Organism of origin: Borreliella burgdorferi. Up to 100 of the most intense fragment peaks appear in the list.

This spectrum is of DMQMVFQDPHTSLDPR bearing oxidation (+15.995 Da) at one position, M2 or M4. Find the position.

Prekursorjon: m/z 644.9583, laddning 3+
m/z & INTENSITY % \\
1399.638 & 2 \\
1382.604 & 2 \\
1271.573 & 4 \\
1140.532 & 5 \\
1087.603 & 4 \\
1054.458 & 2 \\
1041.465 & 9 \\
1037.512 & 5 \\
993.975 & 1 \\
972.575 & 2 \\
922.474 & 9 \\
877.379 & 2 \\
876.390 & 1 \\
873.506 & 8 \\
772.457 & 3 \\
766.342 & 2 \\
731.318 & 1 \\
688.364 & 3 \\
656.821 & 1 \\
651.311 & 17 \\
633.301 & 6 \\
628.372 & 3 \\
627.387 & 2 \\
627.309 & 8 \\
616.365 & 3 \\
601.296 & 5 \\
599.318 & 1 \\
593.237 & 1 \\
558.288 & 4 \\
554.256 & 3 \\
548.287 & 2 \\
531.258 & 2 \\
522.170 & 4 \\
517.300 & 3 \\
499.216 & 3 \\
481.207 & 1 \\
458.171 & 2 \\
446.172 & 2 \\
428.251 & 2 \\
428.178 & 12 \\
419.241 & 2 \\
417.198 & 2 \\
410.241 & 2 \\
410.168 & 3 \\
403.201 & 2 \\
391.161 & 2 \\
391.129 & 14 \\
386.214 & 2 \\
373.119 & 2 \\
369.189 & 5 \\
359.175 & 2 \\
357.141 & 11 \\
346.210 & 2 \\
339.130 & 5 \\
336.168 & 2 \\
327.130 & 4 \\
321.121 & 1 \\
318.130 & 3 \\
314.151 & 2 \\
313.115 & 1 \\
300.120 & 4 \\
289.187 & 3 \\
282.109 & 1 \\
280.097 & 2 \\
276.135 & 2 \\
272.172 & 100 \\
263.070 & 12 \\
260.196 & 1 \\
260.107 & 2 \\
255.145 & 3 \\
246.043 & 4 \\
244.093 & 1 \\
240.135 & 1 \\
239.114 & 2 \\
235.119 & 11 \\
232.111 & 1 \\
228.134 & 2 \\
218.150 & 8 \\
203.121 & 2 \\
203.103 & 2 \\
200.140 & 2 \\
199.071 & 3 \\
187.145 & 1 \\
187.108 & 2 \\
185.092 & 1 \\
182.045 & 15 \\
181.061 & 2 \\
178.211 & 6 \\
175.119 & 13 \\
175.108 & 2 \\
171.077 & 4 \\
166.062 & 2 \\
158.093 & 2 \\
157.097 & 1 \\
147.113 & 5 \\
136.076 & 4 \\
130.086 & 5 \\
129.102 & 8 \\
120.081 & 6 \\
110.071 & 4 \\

M2 is the modified position, so the peptide reads DM[Oxidation]QMVFQDPHTSLDPR. Checked against b2 at 263.070 and b3 at 391.129: M2 fits, no fit for M4.

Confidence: 0.99
Assigned peaks: [(110.07, "Imm-H"), (120.08, "Imm-F"), (158.09, "y1-NH3"), (175.12, "y1"), (199.07, "b2-CH4SO"), (255.15, "y2-NH3"), (263.07, "b2"), (272.17, "y2"), (327.13, "b3-CH4SO"), (336.17, "internal PHT"), (359.18, "internal QMV"), (369.19, "y3-H2O"), (373.12, "b3-H2O"), (391.13, "b3"), (391.16, "internal FQD"), (417.20, "internal TSLD"), (458.17, "b4-CH4SO"), (522.17, "b4"), (651.31, "internal PHTSLD"), (656.82, "y11²⁺"), (688.36, "y6"), (922.47, "y8"), (1037.51, "y9")]